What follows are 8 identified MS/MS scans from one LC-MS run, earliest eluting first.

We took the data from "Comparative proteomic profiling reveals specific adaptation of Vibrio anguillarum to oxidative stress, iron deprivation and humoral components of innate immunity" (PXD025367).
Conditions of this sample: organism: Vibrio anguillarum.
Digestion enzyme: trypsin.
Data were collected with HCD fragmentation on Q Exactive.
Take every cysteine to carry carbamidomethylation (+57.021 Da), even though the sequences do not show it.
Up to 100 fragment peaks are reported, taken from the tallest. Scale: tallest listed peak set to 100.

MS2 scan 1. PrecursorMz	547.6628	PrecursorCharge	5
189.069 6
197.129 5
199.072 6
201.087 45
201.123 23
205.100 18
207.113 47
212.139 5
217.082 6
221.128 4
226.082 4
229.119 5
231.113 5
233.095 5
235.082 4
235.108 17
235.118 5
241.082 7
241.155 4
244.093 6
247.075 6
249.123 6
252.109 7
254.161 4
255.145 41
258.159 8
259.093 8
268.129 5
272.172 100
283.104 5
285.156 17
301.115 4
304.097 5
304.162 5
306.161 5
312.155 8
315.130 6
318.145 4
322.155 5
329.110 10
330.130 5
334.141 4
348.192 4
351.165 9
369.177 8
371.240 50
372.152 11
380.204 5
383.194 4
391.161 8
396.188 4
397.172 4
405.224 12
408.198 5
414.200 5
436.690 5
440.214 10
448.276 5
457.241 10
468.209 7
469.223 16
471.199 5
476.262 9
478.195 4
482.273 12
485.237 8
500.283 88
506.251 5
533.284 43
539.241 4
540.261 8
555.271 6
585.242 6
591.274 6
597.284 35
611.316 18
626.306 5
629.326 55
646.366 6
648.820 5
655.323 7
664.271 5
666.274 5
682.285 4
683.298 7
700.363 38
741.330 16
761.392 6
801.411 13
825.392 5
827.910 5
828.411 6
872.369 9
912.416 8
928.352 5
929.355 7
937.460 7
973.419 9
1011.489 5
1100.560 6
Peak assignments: 272.172 -> y2 +PR, 371.240 -> y3 +V, 500.283 -> y4 +E, 629.326 -> y5 +E, 700.363 -> y6 +A, 801.411 -> y7 +T, 1100.560 -> y10 +ADL, 827.910 -> y15 2+, 201.087 -> b2 +AE, 315.130 -> b3 +N, 372.152 -> b4 +G, 485.237 -> b5 +L, 254.161 -> y2-H2O, 255.145 -> y2-NH3, 482.273 -> y4-H2O, 611.316 -> y5-H2O, 306.161 -> y5-H2O 2+, 468.209 -> b5-NH3, 683.298 -> b7-H2O, 457.241 -> a5, 189.069 -> int(MG), 197.129 -> int(VP), 199.072 -> int(ES-H2O), 201.123 -> int(DL-CO), 205.100 -> int(TM-CO), 207.113 -> int(SF-CO), 217.082 -> int(ES), 221.128 -> int(FT-CO), 226.082 -> int(EN-H2O), 229.119 -> int(DL), 231.113 -> int(FT-H2O), 233.095 -> int(TM), 235.108 -> int(SF), 241.082 -> int(EE-H2O), 244.093 -> int(EN), 249.123 -> int(FT), 252.109 -> int(NH), 259.093 -> int(EE), 283.104 -> int(ENG-H2O), 285.156 -> int(NGL), 301.115 -> int(ENG), 330.130 -> int(AEE), 334.141 -> int(FAD), 408.198 -> int(GVNH), 414.200 -> int(ENGL), 471.199 -> int(HFAD), 828.411 -> y15 2+ isotope
Possible sequences:
1) AENGLESFTMGVNHFADLTAEEVPR (0.99)
Probably co-isolated: FGADSFGMDLGAFM[Oxidation]R [z=3] - 322.155 -> y2, 391.161 -> b4, 469.223 -> y3, 478.195 -> b5, 540.261 -> y4, 597.284 -> y5, 682.285 -> b7, 825.392 -> y7, 928.352 -> b9

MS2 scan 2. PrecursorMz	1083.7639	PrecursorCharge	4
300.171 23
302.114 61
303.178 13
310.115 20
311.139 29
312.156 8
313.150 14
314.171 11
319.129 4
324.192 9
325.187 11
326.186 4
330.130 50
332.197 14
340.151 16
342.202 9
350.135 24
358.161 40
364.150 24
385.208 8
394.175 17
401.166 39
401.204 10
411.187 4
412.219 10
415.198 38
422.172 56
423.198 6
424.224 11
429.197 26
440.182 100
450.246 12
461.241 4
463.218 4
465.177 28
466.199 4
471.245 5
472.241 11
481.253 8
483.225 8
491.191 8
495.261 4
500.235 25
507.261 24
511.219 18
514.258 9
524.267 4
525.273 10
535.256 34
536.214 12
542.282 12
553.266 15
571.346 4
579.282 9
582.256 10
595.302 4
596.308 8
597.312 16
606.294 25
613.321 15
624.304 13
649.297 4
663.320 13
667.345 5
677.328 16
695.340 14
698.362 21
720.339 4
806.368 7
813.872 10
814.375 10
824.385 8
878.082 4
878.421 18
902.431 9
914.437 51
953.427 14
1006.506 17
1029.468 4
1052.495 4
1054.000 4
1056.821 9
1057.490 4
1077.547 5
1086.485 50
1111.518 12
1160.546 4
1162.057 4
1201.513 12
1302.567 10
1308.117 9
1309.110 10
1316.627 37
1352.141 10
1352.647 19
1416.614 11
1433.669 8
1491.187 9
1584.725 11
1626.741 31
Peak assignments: 303.178 -> y2 +QR, 450.246 -> y3 +F, 597.312 -> y4 +F, 698.362 -> y5 +T, 914.437 -> y7 +SE, 1029.468 -> y8 +D, 1086.485 -> y9 +G, 1201.513 -> y10 +D, 1302.567 -> y11 +T, 1416.614 -> y12 +N, 1626.741 -> y14 +PL, 813.872 -> y14 2+, 1054.000 -> y19 2+, 1160.546 -> y21 2+ +VN, 1316.627 -> y24 2+ +PSQ, 878.082 -> y24 3+, 1352.141 -> y25 2+ +A, 1433.669 -> y26 2+ +Y, 1491.187 -> y27 2+ +D, 440.182 -> b3 +EYF, 553.266 -> b4 +I, 624.304 -> b5 +A, 695.340 -> b6 +A, 824.385 -> b7 +E, 953.427 -> b8 +E, 1052.495 -> b9 +V, 1308.117 -> y24-NH3 2+, 422.172 -> b3-H2O, 535.256 -> b4-H2O, 606.294 -> b5-H2O, 677.328 -> b6-H2O, 806.368 -> b7-H2O, 525.273 -> a4, 596.308 -> a5, 667.345 -> a6, 300.171 -> int(LW), 302.114 -> int(WD), 311.139 -> int(YF), 313.150 -> int(PSQ), 324.192 -> int(EVL-H2O), 325.187 -> int(PLN), 330.130 -> int(AEE), 332.197 -> int(FIA), 340.151 -> int(EEV-H2O), 342.202 -> int(EVL), 350.135 -> int(DYA), 358.161 -> int(EEV), 385.208 -> int(IAAE), 401.166 -> int(AAEE), 412.219 -> int(PSQV), 415.198 -> int(LWD), 424.224 -> int(YFI), 429.197 -> int(AEEV), 465.177 -> int(WDY), 471.245 -> int(EEVL), 495.261 -> int(YFIA), 536.214 -> int(WDYA), 663.320 -> int(PSQVNH), 814.375 -> y14 2+ isotope, 1352.647 -> y25 2+ isotope
Possible sequences:
1) EYFIAAEEVLWDYAPSQVNHGTGKPLNTDGDSETFFQR (0.99)

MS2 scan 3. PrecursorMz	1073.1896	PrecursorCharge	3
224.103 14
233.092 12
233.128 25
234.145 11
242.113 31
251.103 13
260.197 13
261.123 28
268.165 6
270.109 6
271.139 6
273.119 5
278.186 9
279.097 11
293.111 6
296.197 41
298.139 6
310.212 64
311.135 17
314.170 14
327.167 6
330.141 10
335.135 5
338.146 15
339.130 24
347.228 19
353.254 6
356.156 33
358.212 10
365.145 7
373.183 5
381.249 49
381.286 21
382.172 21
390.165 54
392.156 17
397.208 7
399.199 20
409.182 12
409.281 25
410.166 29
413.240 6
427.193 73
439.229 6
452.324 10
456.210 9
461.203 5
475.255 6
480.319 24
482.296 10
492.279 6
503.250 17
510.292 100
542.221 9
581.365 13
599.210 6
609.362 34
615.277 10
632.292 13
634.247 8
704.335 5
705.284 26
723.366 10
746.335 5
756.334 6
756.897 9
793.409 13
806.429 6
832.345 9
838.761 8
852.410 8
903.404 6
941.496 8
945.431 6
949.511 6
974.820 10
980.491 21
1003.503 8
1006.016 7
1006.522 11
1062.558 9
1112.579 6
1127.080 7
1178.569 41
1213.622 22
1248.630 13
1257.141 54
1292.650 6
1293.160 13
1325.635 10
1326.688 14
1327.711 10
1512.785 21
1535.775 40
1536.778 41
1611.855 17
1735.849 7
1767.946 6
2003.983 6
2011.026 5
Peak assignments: 260.197 -> y2 +LK, 347.228 -> y3 +S, 510.292 -> y4 +Y, 793.409 -> y7 +PAD, 397.208 -> y7 2+, 949.511 -> y8 +R, 475.255 -> y8 2+, 1112.579 -> y9 +Y, 1213.622 -> y10 +T, 1512.785 -> y12 +WL, 756.897 -> y12 2+, 1611.855 -> y13 +V, 806.429 -> y13 2+, 1767.946 -> y15 +GV, 941.496 -> y16 2+ +N, 2011.026 -> y17 +E, 1006.016 -> y17 2+, 1062.558 -> y18 2+ +I, 1127.080 -> y19 2+ +E, 1257.141 -> y21 2+ +PY, 1292.650 -> y22 2+ +A, 980.491 -> y26 3+, 279.097 -> b2 +YD, 634.247 -> b6, 705.284 -> b7 +A, 492.279 -> y4-H2O, 1248.630 -> y21-NH3 2+, 251.103 -> a2, 224.103 -> int(PGS-H2O), 242.113 -> int(PGS), 270.109 -> int(DPG), 271.139 -> int(NGV), 273.119 -> int(SNA), 330.141 -> int(GSNA), 356.156 -> int(PGSN), 390.165 -> int(PYE), 427.193 -> int(PGSNA), 461.203 -> int(APYE), 503.250 -> int(PYEI), 632.292 -> int(PYEIE), 746.335 -> int(PYEIEN), 1006.522 -> y17 2+ isotope, 1293.160 -> y22 2+ isotope
Possible sequences:
1) YDPGSNAPYEIENGVVWLTYRPADYSLK (0.99)

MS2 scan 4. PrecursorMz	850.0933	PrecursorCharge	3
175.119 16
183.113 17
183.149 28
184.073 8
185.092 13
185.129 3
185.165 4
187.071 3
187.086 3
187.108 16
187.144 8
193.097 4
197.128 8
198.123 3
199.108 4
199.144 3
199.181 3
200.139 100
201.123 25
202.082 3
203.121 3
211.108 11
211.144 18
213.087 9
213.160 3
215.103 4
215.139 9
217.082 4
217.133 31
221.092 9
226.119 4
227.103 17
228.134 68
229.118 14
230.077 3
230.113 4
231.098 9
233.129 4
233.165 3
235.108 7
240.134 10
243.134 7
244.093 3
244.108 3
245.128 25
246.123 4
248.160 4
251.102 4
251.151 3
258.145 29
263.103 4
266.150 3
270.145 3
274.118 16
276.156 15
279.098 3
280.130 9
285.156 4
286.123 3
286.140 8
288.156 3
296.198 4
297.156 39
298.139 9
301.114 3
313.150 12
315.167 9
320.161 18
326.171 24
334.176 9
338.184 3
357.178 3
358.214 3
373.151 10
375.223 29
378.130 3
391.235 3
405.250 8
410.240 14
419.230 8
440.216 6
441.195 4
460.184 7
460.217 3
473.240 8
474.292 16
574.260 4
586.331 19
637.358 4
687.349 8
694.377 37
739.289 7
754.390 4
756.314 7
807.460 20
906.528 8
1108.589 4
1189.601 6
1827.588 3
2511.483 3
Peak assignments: 276.156 -> y2 +EK, 375.223 -> y3 +V, 474.292 -> y4 +V, 637.358 -> y5 +Y, 694.377 -> y6 +G, 807.460 -> y7 +I, 906.528 -> y8 +V, 1108.589 -> y10 +SD, 228.134 -> b2 +NI, 315.167 -> b3 +S, 258.145 -> y2-H2O, 211.108 -> b2-NH3, 297.156 -> b3-H2O, 298.139 -> b3-NH3, 410.240 -> b4-H2O, 754.390 -> b7-H2O, 200.139 -> a2, 184.073 -> int(GGS-H2O), 202.082 -> int(GGS), 270.145 -> int(SLS-H2O), 288.156 -> int(SLS), 320.161 -> int(GYV), 326.171 -> int(DPL), 334.176 -> int(IGY), 373.151 -> int(WAD), 419.230 -> int(GYVV), 440.216 -> int(PLDN), 441.195 -> int(DPLD), 460.184 -> int(SWAD)
Possible sequences:
1) NISLSWADPLDNGGSDVIGYVVEK (0.90)

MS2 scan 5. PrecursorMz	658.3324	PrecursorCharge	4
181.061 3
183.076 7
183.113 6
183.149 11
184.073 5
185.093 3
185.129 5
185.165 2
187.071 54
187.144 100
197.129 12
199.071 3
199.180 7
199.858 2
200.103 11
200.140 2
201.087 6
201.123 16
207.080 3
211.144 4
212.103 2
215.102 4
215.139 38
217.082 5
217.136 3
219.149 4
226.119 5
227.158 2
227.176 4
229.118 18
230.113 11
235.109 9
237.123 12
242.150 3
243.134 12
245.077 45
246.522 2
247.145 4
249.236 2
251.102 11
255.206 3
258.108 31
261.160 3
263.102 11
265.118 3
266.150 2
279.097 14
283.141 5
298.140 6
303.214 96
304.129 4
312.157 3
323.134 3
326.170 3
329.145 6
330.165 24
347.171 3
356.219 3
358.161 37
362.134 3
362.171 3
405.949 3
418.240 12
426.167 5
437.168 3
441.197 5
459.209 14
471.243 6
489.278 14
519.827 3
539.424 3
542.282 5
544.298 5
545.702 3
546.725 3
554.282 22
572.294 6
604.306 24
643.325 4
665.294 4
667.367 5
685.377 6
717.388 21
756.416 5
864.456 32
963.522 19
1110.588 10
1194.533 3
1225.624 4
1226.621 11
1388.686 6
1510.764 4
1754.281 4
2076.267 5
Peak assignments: 303.214 -> y2 +KR, 418.240 -> y3 +D, 489.278 -> y4 +A, 604.306 -> y5 +D, 717.388 -> y6 +I, 864.456 -> y7 +F, 963.522 -> y8 +V, 1110.588 -> y9 +F, 1225.624 -> y10 +D, 1388.686 -> y11 +Y, 215.139 -> b2 +TL, 330.165 -> b3 +D, 459.209 -> b4 +E, 572.294 -> b5 +L, 685.377 -> b6 +I, 756.416 -> b7 +A, 197.129 -> b2-H2O, 312.157 -> b3-H2O, 441.197 -> b4-H2O, 554.282 -> b5-H2O, 667.367 -> b6-H2O, 187.144 -> a2, 544.298 -> a5, 183.076 -> int(EA-H2O), 185.129 -> int(IA), 187.071 -> int(GE), 199.180 -> int(LI-CO), 200.103 -> int(AAG), 201.087 -> int(EA), 201.123 -> int(LD-CO), 212.103 -> int(AGT-H2O), 217.082 -> int(DE-CO), 219.149 -> int(FV-CO), 227.176 -> int(LI), 229.118 -> int(LD), 230.113 -> int(AGT), 235.109 -> int(DF-CO), 237.123 -> int(TY-CO), 243.134 -> int(EL), 245.077 -> int(DE), 247.145 -> int(FV), 251.102 -> int(YD-CO), 258.108 -> int(AGE), 261.160 -> int(FI), 263.102 -> int(DF), 265.118 -> int(TY), 279.097 -> int(YD), 329.145 -> int(AAGE), 356.219 -> int(ELI), 358.161 -> int(LDE), 362.171 -> int(DFV), 426.167 -> int(YDF), 437.168 -> int(GTYD), 471.243 -> int(LDEL)
Possible sequences:
1) TLDELIAAGEAGTYDFVFIDADKR (0.99)

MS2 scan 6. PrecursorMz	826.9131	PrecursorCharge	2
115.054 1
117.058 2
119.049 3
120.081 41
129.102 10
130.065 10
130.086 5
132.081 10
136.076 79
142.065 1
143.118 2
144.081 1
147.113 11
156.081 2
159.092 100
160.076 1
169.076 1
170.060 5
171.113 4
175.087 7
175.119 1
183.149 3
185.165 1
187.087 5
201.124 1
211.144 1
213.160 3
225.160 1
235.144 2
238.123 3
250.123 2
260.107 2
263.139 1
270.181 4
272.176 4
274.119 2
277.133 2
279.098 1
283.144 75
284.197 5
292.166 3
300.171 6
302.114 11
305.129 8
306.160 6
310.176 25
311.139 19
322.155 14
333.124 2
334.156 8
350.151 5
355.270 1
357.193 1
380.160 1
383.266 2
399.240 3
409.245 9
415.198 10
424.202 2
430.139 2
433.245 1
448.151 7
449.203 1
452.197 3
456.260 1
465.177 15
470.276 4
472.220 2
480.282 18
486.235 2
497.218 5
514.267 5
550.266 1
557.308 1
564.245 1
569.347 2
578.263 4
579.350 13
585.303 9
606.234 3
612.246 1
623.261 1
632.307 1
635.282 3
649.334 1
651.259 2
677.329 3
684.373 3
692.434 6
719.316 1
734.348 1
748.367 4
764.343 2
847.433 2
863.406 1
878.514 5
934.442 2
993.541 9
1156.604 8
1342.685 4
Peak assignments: 147.113 -> y1 +K, 310.176 -> y2 +Y, 409.245 -> y3 +V, 480.282 -> y4 +A, 579.350 -> y5 +V, 692.434 -> y6 +I, 878.514 -> y7 +W, 993.541 -> y8 +D, 1156.604 -> y9 +Y, 1342.685 -> y10 +W, 311.139 -> b2 +YF, 497.218 -> b3 +W, 129.102 -> y1-H2O, 130.086 -> y1-NH3, 292.166 -> y2-H2O, 283.144 -> a2, 143.118 -> int(VA-CO), 171.113 -> int(VA), 185.165 -> int(IV-CO), 213.160 -> int(IV), 235.144 -> int(VY-CO), 263.139 -> int(VY), 270.181 -> int(VAV), 272.176 -> int(WI-CO), 274.119 -> int(DW-CO), 279.098 -> int(YD), 284.197 -> int(IVA), 300.171 -> int(WI), 302.114 -> int(DW), 306.160 -> int(FW-CO), 322.155 -> int(WY-CO), 334.156 -> int(FW), 350.151 -> int(WY), 383.266 -> int(IVAV), 399.240 -> int(WIV), 415.198 -> int(DWI), 433.245 -> int(VAVY), 465.177 -> int(WYD), 470.276 -> int(WIVA), 514.267 -> int(DWIV), 578.263 -> int(YDWI), 612.246 -> int(FWYD), 651.259 -> int(WYDW), 120.081 -> imm. F, 136.076 -> imm. Y, 159.092 -> imm. W
Possible sequences:
1) YFWYDWIVAVYK (0.99)

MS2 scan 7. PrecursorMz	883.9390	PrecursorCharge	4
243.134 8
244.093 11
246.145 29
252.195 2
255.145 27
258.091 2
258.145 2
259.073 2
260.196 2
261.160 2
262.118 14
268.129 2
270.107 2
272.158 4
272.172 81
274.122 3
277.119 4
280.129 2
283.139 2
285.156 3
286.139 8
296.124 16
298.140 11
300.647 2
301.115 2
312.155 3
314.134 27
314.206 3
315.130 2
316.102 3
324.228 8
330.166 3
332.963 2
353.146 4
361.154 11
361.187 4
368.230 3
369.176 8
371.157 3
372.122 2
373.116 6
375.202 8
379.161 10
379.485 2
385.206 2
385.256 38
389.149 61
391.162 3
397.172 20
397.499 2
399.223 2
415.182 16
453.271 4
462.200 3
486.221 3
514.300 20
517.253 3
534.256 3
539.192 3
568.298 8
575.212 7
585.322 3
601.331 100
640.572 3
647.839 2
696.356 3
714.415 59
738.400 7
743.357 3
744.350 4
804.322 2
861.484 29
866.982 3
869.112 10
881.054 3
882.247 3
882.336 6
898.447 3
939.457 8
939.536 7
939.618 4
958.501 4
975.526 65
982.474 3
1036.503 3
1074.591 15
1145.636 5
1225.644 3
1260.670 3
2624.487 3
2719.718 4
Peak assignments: 272.172 -> y2 +PR, 385.256 -> y3 +I, 514.300 -> y4 +E, 601.331 -> y5 +S, 714.415 -> y6 +I, 861.484 -> y7 +F, 975.526 -> y8 +N, 1074.591 -> y9 +V, 1145.636 -> y10 +A, 389.149 -> b3 +DLC, 255.145 -> y2-NH3, 368.230 -> y3-NH3, 958.501 -> y8-NH3, 361.154 -> a3, 243.134 -> int(LE), 244.093 -> int(DQ), 258.091 -> int(CP), 258.145 -> int(EK), 261.160 -> int(FI), 262.118 -> int(NF), 274.122 -> int(LC), 277.119 -> int(EF), 285.156 -> int(NAV), 296.124 -> int(PDT-H2O), 312.155 -> int(ISE-H2O), 314.134 -> int(PDT), 315.130 -> int(ENA), 324.228 -> int(PLL), 330.166 -> int(ISE), 361.187 -> int(VNF), 373.116 -> int(CPD), 375.202 -> int(NFI), 391.162 -> int(FEN), 415.182 -> int(PDTT), 453.271 -> int(PLLE), 462.200 -> int(FENA), 486.221 -> int(LEDQ), 534.256 -> int(EKEF), 568.298 -> int(PLLED), 696.356 -> int(PLLEDQ)
Possible sequences:
1) DLCPDTTPLLEDQIEKEFENAVNFISEIPR (0.90)

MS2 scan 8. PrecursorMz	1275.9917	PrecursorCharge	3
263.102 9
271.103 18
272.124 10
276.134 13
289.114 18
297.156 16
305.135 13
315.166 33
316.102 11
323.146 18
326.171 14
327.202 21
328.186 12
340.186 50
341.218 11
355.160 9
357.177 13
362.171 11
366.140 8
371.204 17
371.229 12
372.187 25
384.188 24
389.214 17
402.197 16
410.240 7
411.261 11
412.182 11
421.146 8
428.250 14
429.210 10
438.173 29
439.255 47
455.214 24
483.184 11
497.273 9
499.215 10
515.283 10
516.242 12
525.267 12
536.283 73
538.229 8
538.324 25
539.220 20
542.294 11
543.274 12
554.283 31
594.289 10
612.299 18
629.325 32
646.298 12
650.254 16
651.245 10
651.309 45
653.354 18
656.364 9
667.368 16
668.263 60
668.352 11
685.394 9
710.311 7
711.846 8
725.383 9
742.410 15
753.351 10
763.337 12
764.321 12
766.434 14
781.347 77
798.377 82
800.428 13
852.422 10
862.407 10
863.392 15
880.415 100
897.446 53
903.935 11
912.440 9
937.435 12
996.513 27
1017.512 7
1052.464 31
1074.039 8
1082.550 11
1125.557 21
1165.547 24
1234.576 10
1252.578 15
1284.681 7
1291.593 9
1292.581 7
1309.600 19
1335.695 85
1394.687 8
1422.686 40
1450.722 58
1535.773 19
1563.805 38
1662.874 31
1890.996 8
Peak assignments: 389.214 -> y3 +QNK, 536.283 -> y4 +F, 651.309 -> y5 +D, 798.377 -> y6 +F, 897.446 -> y7 +V, 996.513 -> y8 +V, 1125.557 -> y9 +E, 1335.695 -> y11 +PI, 668.352 -> y11 2+, 1450.722 -> y12 +D, 1563.805 -> y13 +I, 1662.874 -> y14 +V, 323.146 -> b3 +ANH, 438.173 -> b4 +D, 539.220 -> b5 +T, 668.263 -> b6 +E, 781.347 -> b7 +L, 880.415 -> b8 +V, 937.435 -> b9 +G, 1052.464 -> b10 +D, 1165.547 -> b11 +L, 1252.578 -> b12 +S, 1309.600 -> b13 +G, 1422.686 -> b14 +I, 711.846 -> b14 2+, 1535.773 -> b15 +L, 912.440 -> b18 2+ +SNS, 1082.550 -> b21 2+ +LNI, 371.204 -> y3-H2O, 372.187 -> y3-NH3, 305.135 -> b3-H2O, 421.146 -> b4-NH3, 650.254 -> b6-H2O, 763.337 -> b7-H2O, 764.321 -> b7-NH3, 862.407 -> b8-H2O, 863.392 -> b8-NH3, 1234.576 -> b12-H2O, 1291.593 -> b13-H2O, 1292.581 -> b13-NH3, 646.298 -> b13-H2O 2+, 903.935 -> b18-NH3 2+, 1074.039 -> b21-NH3 2+, 753.351 -> a7, 852.422 -> a8, 1394.687 -> a14, 263.102 -> int(FD), 271.103 -> int(SNS-H2O), 272.124 -> int(VGD), 276.134 -> int(FQ), 289.114 -> int(SNS), 297.156 -> int(LSN-H2O), 315.166 -> int(LSN), 326.171 -> int(IDP), 327.202 -> int(NIV), 328.186 -> int(VID), 340.186 -> int(PIE), 341.218 -> int(LNI), 362.171 -> int(VFD), 371.229 -> int(LSGI), 402.197 -> int(LSNS), 428.250 -> int(ILSN), 429.210 -> int(NSLN), 439.255 -> int(IDPI), 455.214 -> int(DPIE), 483.184 -> int(HDTE), 538.229 -> int(FDFQ), 538.324 -> int(PIEVV), 685.394 -> int(PIEVVF)
Possible sequences:
1) ANHDTELVGDLSGILSNSLNIVIDPIEVVFDFQNK (0.99)